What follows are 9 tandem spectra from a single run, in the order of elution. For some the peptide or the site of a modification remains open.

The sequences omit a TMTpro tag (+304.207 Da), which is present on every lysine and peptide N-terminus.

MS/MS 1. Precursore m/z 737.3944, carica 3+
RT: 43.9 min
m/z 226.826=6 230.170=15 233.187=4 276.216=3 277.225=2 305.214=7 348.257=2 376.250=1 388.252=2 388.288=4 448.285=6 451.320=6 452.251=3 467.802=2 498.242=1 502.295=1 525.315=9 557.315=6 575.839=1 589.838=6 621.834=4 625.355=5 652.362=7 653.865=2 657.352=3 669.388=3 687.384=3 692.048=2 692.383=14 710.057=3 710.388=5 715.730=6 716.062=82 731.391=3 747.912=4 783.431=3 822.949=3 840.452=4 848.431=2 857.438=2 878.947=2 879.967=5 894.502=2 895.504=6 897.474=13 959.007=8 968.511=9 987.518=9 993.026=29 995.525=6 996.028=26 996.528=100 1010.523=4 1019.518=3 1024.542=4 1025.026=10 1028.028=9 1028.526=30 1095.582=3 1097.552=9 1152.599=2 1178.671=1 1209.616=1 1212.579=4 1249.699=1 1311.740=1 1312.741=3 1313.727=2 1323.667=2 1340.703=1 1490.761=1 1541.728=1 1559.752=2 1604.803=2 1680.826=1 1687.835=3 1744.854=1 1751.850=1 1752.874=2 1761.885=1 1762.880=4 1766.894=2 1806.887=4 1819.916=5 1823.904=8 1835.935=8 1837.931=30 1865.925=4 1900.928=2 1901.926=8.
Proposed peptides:
1) M(ox)NKDEAGGNW(diox)K (0.40)
Peaks accounted for:
y1 +K 451.320
y2 +W(diox) 669.388
y3 +N 783.431
y4 +G 840.452
y5 +G 897.474
y6 +A 968.511
y7 +E 1097.552
y8 +D 1212.579
y9²⁺ +K 822.949
y10²⁺ +N 879.967
b1 +M(ox) 452.251
b4²⁺ +NKD 557.315
b5²⁺ +E 621.834
b6²⁺ +A 657.352
y2-NH3 652.362
b2-CH4SO 502.295
b5-CH4SO 1178.671
b6-CH4SO 1249.699
precursor-CH4SO³⁺ 716.062
precursor-H2O³⁺ 731.391
intact tag 305.214

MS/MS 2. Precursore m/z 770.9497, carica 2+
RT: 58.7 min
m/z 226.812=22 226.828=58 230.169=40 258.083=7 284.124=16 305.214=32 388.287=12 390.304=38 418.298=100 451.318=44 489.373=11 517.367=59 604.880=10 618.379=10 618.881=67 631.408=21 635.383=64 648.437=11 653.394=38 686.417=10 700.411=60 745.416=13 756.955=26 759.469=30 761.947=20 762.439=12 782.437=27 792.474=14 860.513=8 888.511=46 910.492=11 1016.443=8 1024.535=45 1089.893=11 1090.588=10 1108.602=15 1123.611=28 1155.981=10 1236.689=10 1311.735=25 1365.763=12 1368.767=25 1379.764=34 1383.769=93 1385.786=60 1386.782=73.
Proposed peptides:
1) LVNQEW(ox)K (0.90)
Modifications: oxidation on W6
Elemental formula: C58[13C]14H115N13[15N]4O19
Peaks accounted for:
y1 +K 451.318
y2 +W(ox) 653.394
y3 +E 782.437
y4 +Q 910.492
y5 +N 1024.535
y6 +V 1123.611
b1 +L 418.298
b2 +V 517.367
b3 +N 631.408
b4 +Q 759.469
b5 +E 888.511
b6 +W(ox) 1090.588
y2-H2O 635.383
a1 390.304
a2 489.373
a5 860.513
precursor-H2O²⁺ 761.947
precursor-NH3²⁺ 762.439
intact tag 305.214

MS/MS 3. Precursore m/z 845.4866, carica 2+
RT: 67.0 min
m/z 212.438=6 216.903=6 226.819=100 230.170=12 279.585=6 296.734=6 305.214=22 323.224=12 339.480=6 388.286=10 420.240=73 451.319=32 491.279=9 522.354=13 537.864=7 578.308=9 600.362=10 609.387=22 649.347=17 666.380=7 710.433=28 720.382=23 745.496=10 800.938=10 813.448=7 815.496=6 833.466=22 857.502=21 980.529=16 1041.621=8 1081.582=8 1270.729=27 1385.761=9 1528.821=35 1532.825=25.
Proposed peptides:
1) N(deam)ASAALFTSAK (0.99)
Modifications: deamidation on N1
Elemental formula: C63[13C]14H126N14[15N]4O23
From protein: Succinate dehydrogenase subunit B (sdhB, Q6MRP9)
Organism: Bdellovibrio bacteriovorus
Peaks accounted for:
y1 +K 451.319
y2 +A 522.354
y3 +S 609.387
y4 +T 710.433
y5 +F 857.502
y7 +AL 1041.621
y10 +ASA 1270.729
b1 +N(deam) 420.240
b2 +A 491.279
b3 +S 578.308
b4 +A 649.347
b5 +A 720.382
b6 +L 833.466
b7 +F 980.529
b8 +T 1081.582
intact tag 305.214

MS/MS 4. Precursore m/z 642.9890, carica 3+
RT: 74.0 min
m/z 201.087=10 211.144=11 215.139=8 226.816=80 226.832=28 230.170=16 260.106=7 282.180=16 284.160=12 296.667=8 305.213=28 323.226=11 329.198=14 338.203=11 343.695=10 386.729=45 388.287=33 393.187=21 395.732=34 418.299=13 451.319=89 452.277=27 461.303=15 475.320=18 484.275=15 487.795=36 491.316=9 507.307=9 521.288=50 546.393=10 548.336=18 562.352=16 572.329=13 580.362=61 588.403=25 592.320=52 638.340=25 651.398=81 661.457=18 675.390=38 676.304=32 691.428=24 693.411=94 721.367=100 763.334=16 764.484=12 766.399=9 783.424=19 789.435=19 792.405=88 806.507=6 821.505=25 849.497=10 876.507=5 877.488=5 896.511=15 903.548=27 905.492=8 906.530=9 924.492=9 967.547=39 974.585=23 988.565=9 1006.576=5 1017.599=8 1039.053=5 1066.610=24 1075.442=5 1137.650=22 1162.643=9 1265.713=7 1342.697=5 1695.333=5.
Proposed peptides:
1) IGLSLDGGM(ox)SPADW(diox)R (0.40)
Peaks accounted for:
y2 +W(diox)R 393.187
y5 +PAD 676.304
y6 +S 763.334
b1 +I 418.299
b2 +G 475.320
b3 +L 588.403
b6 +SLD 903.548
b8 +GG 1017.599
y10-CH4SO 1075.442
intact tag 305.213

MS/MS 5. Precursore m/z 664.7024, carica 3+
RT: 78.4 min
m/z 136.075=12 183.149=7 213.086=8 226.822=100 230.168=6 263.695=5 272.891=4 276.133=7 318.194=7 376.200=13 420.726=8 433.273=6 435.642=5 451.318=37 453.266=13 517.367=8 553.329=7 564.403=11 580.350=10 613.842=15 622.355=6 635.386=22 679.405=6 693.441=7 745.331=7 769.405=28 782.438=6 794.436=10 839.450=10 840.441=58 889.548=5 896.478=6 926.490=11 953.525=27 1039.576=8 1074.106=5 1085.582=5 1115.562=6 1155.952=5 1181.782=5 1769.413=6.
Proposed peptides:
1) TFSEAIISGEW(ox)K (0.75)
Peaks accounted for:
y1 +K 451.318
y3 +EW(ox) 782.438
y4 +G 839.450
y5 +S 926.490
y6 +I 1039.576
b2 +TF 553.329
b4 +SE 769.405
b5 +A 840.441
b6 +I 953.525
y2-H2O 635.386
b3-H2O 622.355

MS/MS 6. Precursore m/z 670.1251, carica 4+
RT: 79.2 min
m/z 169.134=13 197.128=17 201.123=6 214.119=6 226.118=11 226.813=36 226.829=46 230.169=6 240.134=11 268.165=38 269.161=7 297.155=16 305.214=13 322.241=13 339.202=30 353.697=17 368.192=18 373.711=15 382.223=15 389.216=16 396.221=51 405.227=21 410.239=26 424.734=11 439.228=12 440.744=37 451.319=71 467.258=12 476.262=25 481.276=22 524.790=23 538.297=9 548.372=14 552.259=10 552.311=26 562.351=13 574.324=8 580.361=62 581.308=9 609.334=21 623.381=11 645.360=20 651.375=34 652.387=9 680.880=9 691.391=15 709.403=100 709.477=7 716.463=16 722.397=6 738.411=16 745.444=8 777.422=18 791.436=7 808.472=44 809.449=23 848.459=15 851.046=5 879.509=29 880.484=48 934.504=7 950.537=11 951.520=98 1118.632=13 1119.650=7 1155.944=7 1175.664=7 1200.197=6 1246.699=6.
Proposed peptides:
1) W(kyn)GVSAAAPVAAAAAGPAAAVEEK (0.90)
Modifications: oxidation to kynurenine on W1
Elemental formula: C107[13C]14H195N27[15N]4O36
From protein: Large ribosomal subunit protein bL12 (rplL, Q6MJ06)
Organism: Bdellovibrio bacteriovorus
Peaks accounted for:
y1 +K 451.319
y2 +E 580.361
y3 +E 709.403
y4 +V 808.472
y5 +A 879.509
y6 +A 950.537
y8 +PA 1118.632
y9 +G 1175.664
y10 +A 1246.699
b2 +W(kyn)G 552.311
b3 +V 651.375
b4 +S 738.411
b5 +A 809.449
b6 +A 880.484
b7 +A 951.520
y2-H2O 562.351
y3-H2O 691.391
y4-NH3²⁺ 396.221
y6-NH3²⁺ 467.258
b5-H2O 791.436
a3 623.381
int(PV-CO) 169.134
int(PV) 197.128
int(AAA) 214.119
int(AGP) 226.118
int(AAP) 240.134
int(APV) 268.165
int(AAGP) 297.155
int(AAPV) 339.202
int(PVAAA) 410.239
int(PVAAAA) 481.276
intact tag 305.214

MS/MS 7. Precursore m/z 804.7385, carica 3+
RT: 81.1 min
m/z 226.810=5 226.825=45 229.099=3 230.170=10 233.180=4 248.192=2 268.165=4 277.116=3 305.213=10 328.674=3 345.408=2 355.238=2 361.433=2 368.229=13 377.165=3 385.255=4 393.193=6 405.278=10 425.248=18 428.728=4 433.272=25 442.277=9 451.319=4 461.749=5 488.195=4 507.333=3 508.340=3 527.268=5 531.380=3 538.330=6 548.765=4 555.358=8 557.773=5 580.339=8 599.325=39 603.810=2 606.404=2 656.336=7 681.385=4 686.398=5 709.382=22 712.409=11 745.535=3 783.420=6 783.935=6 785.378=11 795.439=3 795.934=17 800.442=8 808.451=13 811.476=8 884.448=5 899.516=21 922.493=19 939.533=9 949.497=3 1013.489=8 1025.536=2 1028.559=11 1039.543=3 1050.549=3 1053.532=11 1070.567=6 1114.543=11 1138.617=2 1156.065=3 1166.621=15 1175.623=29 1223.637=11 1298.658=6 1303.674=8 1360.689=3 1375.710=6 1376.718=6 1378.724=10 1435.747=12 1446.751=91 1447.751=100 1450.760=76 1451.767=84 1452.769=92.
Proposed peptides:
1) GFM(ox)EVETPMMQVIPGGAAAR (0.90)
Modifications: oxidation on M3
Elemental formula: C98[13C]7H171N25[15N]2O31S3
Peaks accounted for:
y7 599.325
y8 +I 712.409
y9 +V 811.476
y10 +Q 939.533
y11 +M 1070.567
y13 +PM 1298.658
b3 +GFM(ox) 656.336
b4 +E 785.378
b5 +V 884.448
b6 +E 1013.489
b7 +T 1114.543
b6-CH4SO 949.497
intact tag 305.213

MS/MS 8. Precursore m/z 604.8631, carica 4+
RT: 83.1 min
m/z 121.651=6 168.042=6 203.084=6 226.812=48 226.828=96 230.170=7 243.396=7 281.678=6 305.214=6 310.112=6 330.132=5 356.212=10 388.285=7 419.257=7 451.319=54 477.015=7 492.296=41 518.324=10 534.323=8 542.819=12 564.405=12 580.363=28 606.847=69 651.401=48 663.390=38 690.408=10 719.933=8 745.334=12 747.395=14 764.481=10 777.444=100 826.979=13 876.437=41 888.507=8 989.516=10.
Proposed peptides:
1) MN(deam)KTQLIDVIAEK (0.95)
Modifications: deamidation on N2
Elemental formula: C89[13C]21H189N19[15N]6O31S
Peaks accounted for:
y1 +K 451.319
y2 +E 580.363
y3 +A 651.401
y4 +I 764.481
b3²⁺ +MN(deam)K 492.296
b4²⁺ +T 542.819
b5²⁺ +Q 606.847
b6²⁺ +L 663.390
b7²⁺ +I 719.933
b8²⁺ +D 777.444
b9²⁺ +V 826.979
y2-H2O²⁺ 281.678
intact tag 305.214

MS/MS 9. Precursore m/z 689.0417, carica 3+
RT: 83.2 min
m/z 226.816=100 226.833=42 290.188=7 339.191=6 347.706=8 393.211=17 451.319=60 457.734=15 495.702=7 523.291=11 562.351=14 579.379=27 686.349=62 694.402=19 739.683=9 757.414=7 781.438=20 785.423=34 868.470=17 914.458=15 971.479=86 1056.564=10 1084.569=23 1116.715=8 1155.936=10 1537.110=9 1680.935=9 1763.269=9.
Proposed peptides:
1) MSYVEGLLSSN(deam)QK (0.98)
Modifications: deamidation on N11
Elemental formula: C78[13C]14H151N17[15N]4O29S
Peaks accounted for:
y1 +K 451.319
y2 +Q 579.379
y2²⁺ 290.188
y3 +N(deam) 694.402
y3²⁺ 347.706
y4 +S 781.438
y5 +S 868.470
b2 +MS 523.291
b3 +Y 686.349
b4 +V 785.423
b5 +E 914.458
b6 +G 971.479
b7 +L 1084.569
y2-NH3 562.351
y3-NH3²⁺ 339.191

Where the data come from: Cleavage enzyme: trypsin. Data were collected on Orbitrap Fusion Lumos.